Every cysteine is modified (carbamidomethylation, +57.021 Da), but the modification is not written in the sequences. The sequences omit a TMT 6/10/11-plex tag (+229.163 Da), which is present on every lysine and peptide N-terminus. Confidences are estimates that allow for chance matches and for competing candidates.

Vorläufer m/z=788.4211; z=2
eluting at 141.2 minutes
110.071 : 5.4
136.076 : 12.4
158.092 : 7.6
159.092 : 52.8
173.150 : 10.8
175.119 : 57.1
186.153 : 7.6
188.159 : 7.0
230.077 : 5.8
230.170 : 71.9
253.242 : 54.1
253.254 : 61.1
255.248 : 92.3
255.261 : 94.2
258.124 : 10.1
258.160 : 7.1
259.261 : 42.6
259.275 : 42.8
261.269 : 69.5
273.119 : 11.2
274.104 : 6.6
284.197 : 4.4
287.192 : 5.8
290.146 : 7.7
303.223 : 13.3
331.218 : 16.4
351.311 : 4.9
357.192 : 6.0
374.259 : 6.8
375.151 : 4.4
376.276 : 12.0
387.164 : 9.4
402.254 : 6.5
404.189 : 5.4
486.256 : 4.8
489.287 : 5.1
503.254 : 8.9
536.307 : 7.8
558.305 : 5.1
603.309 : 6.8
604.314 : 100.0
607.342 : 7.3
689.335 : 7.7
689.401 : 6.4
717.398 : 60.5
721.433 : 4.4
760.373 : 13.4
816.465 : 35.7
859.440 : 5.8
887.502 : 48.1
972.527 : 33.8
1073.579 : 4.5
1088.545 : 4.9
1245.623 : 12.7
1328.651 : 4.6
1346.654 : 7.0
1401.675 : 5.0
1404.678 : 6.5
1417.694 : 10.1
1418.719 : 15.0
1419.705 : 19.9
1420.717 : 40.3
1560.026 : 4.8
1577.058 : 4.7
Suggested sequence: TASDIVAWVNDR
P(correct): 0.99
Error: +1.3 ppm
Matched intensity: 47%
Bonds covered: 11 of 11
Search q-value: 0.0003
Protein match: protein disulfide-isomerase (MGAL_10B043772, A0A8B6FXU3)
Protein positions: 216-227
Organism: Mytilus galloprovincialis
Peak labels: y1-NH3 (158.09) | imm. W (159.09) | y1 (175.12) | tag ion (230.17) | y2-NH3 (273.12) | internal-ASD (274.10) | internal-IVA (284.20) | y2 (290.15) | a1 (303.22) | b1 (331.22) | internal-VAW (357.19) | a2 (374.26) | y3-NH3 (387.16) | b2 (402.25) | y3 (404.19) | b3 (489.29) | y4 (503.25) | b4 (604.31) | y5 (689.34) | a5 (689.40) | b5 (717.40) | y6 (760.37) | b6 (816.47) | y7 (859.44) | b7 (887.50) | y8 (972.53) | b8 (1073.58) | y11 (1245.62)

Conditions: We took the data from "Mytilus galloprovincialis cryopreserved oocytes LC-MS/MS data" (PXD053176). The sample was sourced from Mytilus galloprovincialis. The sample: material: oocytes; multiplexed conditions: seawater control, DMSO 1.5 M, ethylene glycol 1.5 M, each cryoprotectant with flash freezing or monitored slow freezing; fraction: 4. Cleaved with trypsin. Mass spectrometer: LTQ Orbitrap Elite.